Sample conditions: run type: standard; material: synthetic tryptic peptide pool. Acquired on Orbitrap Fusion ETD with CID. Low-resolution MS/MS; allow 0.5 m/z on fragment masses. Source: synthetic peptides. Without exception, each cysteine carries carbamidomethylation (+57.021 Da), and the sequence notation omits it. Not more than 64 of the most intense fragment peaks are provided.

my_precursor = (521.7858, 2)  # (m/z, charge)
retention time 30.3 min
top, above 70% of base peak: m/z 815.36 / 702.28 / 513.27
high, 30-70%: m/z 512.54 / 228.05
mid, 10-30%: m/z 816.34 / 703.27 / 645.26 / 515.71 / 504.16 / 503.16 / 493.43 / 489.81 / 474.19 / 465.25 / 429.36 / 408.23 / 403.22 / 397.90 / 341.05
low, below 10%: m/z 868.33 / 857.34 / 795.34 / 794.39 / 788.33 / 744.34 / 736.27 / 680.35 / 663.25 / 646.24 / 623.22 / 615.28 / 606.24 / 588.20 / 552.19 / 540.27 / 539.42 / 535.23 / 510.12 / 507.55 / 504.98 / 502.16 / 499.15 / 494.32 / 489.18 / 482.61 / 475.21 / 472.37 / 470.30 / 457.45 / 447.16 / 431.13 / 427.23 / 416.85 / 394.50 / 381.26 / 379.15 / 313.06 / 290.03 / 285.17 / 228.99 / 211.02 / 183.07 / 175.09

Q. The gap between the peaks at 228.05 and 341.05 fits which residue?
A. Observed difference: 113.00. Matching residue: leucine or isoleucine (L/I). Residue mass: 113.08.

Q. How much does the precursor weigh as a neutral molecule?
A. (m/z − 1.00728) × 2 = 1041.557 Da.

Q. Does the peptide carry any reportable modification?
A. No, none.

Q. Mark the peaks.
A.
175.09,y1
290.03,y2
403.22,y3
474.19,y4
588.20,y5
645.26,y6
702.28,y7
815.36,y8
408.23,y8 2+
465.25,y9 2+
228.05,b2
341.05,b3
868.33,b9
211.02,b2-NH3
381.26,b4-NH3
552.19,b6-NH3
623.22,b7-NH3
736.27,b8-NH3
313.06,a3
427.23,a5
512.54,precursor-H2O 2+
475.21,y4 M+1
646.24,y6 M+1
703.27,y7 M+1
816.34,y8 M+1

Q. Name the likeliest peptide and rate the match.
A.
1) LNLGGNALDR (0.99)

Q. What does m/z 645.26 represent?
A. mz=645.26; ion=y6; description=the last 6 residues (GNALDR), charge 1+